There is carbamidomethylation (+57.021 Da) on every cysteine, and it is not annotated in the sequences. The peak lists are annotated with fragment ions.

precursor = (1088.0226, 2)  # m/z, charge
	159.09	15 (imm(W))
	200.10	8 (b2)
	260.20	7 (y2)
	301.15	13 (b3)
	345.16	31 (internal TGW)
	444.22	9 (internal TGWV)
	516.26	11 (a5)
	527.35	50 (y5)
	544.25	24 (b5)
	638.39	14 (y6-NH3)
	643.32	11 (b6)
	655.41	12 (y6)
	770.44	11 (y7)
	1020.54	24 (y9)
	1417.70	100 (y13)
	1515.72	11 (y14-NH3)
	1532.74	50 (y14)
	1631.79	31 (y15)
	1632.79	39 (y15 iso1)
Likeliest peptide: AQTGWVDPNDASYDQPGLLK [99%]
Monoisotopic mass: 2174.0280 Da
Matched intensity: 100%
Cleavages seen: 10 of 19
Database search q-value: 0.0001
Observed mass: 2174.031 Da
Stretches of unproven order: A1-Q2, G4-W5, P8-A11, S12-Y13, P16-L18, L19-K20

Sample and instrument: The study asks how marine diatoms respond at the proteome level to scarce zinc and cobalt, and identifies two Zn/Co responsive proteins (ZCRP-A and ZCRP-B). In this dataset, Thalassiosira pseudonana cultures grown with added zinc (no cobalt) or with a range of added cobalt (no zinc) were analysed by label-free global proteomics. Experimental condition: organism: Thalassiosira pseudonana; strain: CCMP1335; material: whole cells; treatment: zinc added (no cobalt); time: log phase; medium: EDTA-buffered trace metal seawater medium. The digestion used trypsin. Mass spectrometer used: Q Exactive.